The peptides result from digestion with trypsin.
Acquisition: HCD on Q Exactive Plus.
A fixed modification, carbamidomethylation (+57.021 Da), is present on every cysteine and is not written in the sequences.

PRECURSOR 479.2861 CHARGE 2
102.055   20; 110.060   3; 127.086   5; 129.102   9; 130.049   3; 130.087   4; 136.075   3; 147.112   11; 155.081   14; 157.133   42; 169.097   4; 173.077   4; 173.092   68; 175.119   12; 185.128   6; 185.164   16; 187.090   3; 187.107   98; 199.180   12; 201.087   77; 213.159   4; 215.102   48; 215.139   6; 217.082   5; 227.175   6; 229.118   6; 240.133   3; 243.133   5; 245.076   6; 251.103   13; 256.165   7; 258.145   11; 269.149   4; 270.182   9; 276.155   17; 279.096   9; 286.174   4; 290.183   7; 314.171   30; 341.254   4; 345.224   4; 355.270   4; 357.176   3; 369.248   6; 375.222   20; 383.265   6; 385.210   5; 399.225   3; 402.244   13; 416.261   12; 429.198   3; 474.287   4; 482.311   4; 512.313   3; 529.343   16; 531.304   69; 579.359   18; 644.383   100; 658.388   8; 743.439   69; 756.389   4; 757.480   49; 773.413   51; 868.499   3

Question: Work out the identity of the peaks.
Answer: 147.11 y1+, 276.16 y2+, 375.22 y3+, 474.29 y4+, 757.48 y7+, 201.09 b2+, 314.17 b3+, 129.10 y1-H2O+, 130.09 y1-NH3+, 258.15 y2-H2O+, 173.09 a2+, 286.17 a3+, 256.17 int. GVV, 270.18 int. LGV, 369.25 int. LGVV, 383.27 int. ILGV, 385.21 int. GVVE, 102.06 immonium E

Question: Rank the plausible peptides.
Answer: AEILGVVEK
Probability: 0.99

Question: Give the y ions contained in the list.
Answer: y1, y2, y3, y4 and y7.

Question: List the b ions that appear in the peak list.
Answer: b2 and b3.

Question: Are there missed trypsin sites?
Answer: Count: 0.